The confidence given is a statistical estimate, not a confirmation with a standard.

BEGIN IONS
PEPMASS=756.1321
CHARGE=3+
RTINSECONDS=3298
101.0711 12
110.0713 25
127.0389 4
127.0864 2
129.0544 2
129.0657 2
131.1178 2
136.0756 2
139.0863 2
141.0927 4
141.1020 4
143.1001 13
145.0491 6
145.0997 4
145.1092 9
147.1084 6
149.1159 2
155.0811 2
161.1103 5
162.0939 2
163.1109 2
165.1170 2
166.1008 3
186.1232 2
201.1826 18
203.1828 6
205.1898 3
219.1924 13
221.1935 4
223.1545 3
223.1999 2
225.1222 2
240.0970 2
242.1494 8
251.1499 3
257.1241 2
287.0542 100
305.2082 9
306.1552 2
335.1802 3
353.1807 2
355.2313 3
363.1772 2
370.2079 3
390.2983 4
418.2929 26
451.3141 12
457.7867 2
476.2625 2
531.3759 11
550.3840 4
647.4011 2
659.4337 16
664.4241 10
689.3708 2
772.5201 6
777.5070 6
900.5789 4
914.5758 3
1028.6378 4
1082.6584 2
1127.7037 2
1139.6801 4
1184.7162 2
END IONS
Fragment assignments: 451.3141 = y1 +K[iTRAQ8plex], 550.3840 = y2 +V, 664.4241 = y3 +N, 777.5070 = y4 +L, 914.5758 = y5 +H, 457.7867 = y5 2+, 1082.6584 = y7 +PA, 1139.6801 = y8 +G, 418.2929 = b1 +[iTRAQ8plex]-I, 531.3759 = b2 +I, 659.4337 = b3 +Q, 772.5201 = b4 +I, 900.5789 = b5 +Q, 1028.6378 = b6 +Q, 1127.7037 = b7 +V, 1184.7162 = b8 +G, 647.4011 = y3-NH3, 390.2983 = a1, 306.1552 = PAH internal, 355.2313 = IQI internal, 363.1772 = GPAH internal, 370.2079 = QIQ internal, 101.0711 = immonium Q, 110.0713 = immonium H, 305.2082 = whole tag
Best hit: [iTRAQ8plex]-IIQIQQVGPAHLNVK[iTRAQ8plex]
Reliability: secure, 99%
Runners-up: none
Molecular formula: C89[13C]14H176N28[15N]2O26; Calculated monoisotopic mass: 2265.3782 Da; Precursor error: -1.7 ppm; Intensity explained: 41%; Bond coverage: 13 of 14; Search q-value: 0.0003; Source protein: Heat shock protein 26 (Hsp26, P02517); Species: Drosophila melanogaster; Observed mass: 2265.374 Da; Stretches of unproven order: P9-A10

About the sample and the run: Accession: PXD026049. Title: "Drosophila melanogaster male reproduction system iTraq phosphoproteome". Organism(s): Drosophila melanogaster. Conditions of this sample: material: male reproductive system (testis, accessory gland, ejaculatory duct, ejaculatory bulb); extract: TiO2 phosphopeptide enrichment; mixed conditions: Wolbachia wMel-infected and uninfected males, 3 replicates each. The sample was digested using trypsin. The peptide ions were fragmented by HCD; the mass spectrometer was Q Exactive HF.